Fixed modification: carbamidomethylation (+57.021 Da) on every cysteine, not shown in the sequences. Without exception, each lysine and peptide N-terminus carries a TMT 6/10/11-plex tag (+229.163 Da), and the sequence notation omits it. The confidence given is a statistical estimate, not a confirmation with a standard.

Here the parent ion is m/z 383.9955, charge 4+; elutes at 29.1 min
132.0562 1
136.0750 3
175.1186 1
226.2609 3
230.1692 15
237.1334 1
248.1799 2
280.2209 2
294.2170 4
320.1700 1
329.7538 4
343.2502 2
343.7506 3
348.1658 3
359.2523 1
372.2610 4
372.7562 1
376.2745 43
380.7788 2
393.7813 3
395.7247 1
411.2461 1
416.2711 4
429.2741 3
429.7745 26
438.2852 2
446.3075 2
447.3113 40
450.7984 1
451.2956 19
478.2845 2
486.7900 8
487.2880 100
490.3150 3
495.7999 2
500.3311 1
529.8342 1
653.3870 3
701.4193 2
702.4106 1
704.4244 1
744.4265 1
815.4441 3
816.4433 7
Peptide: KVGDDIAK
Confidence in the match: 99%
PTMs: only the fixed ones
Precursor mass error: -0.9 ppm
Intensity explained: 71%
Bond coverage: 7 of 7
Matched peaks: 487.2880 (b5 2+), 376.2745 (y1), 447.3113 (y2), 429.7745 (b4 2+), 230.1692 (whole tag), 372.2610 (b3 2+), 294.2170 (b1 2+), 343.7506 (b2 2+), 478.2845 (b5-H2O 2+), 395.7247 (y5 2+)

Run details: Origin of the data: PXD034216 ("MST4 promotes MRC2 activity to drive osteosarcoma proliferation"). In terms of species, the sample is from Homo sapiens. Sample conditions: strain: SaOS-2; material: osteosarcoma cells; tmt mix: MST4 overexpression and empty vector control, three replicates each. Digestion protease: trypsin. Recorded with HCD fragmentation (instrument: Orbitrap Fusion).